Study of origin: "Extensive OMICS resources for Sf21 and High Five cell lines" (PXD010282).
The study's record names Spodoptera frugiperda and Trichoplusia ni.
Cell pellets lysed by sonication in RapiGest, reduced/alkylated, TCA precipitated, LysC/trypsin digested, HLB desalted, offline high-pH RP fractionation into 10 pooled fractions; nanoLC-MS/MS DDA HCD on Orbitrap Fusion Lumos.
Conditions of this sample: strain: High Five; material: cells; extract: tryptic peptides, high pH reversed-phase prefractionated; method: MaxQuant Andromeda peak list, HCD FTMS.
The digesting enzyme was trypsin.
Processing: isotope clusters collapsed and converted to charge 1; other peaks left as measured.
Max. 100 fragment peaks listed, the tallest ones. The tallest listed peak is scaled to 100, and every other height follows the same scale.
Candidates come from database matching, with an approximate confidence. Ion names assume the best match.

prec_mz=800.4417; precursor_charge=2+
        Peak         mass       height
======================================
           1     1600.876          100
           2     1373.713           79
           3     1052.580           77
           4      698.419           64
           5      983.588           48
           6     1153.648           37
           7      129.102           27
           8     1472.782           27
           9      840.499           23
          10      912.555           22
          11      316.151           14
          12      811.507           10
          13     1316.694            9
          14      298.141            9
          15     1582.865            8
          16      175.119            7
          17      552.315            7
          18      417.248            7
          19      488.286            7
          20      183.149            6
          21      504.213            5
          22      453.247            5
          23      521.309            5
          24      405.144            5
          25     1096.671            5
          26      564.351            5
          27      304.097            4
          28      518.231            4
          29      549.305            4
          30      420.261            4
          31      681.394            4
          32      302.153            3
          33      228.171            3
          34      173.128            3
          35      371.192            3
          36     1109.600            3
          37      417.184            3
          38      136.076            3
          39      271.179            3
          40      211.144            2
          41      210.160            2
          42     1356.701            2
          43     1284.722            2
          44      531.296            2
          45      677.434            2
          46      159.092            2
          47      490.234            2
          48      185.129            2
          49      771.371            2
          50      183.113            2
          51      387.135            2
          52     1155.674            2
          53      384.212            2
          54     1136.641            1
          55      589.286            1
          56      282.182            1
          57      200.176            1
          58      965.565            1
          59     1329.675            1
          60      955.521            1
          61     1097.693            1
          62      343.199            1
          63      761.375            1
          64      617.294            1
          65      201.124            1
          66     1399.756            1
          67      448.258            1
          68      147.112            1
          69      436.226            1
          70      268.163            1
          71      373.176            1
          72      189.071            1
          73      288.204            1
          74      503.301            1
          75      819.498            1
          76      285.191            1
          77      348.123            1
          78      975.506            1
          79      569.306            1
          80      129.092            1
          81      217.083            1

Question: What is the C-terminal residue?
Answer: Residue: lysine (K).

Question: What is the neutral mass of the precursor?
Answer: It is 1598.869 Da, since (m/z − 1.00728) × 2 gives that value.

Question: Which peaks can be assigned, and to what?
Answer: 147.112 y1, 417.248 y4, 488.286 y5, 698.419 y7, 811.507 y8, 912.555 y9, 983.588 y10, 1096.671 y11, 1284.722 y13, 1399.756 y14, 201.124 b2, 316.151 b3, 504.213 b5, 617.294 b6, 129.102 y1-18, 228.171 y2-18, 343.199 y3-17, 681.394 y7-17, 448.258 y9-17^2+, 965.565 y10-18, 183.113 b2-18, 298.141 b3-18, 771.371 b8-18, 173.128 a2, 282.182 int PLA, 302.153 int MGI, 304.097 int DMG, 348.123 int TDM, 405.144 int TDMG, 417.184 int DMGI, 453.247 int PLAGN, 552.315 int PLAGNV

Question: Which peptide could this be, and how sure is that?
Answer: VTDMGIATIPLAGNVK [0.99]

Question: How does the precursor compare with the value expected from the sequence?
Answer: A theoretical m/z of 800.4424 puts the error at -0.8 ppm.

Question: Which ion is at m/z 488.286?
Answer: Peak m/z 488.286 -> y5: the last 5 residues (AGNVK), charge 1+.

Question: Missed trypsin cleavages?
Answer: Count: 0.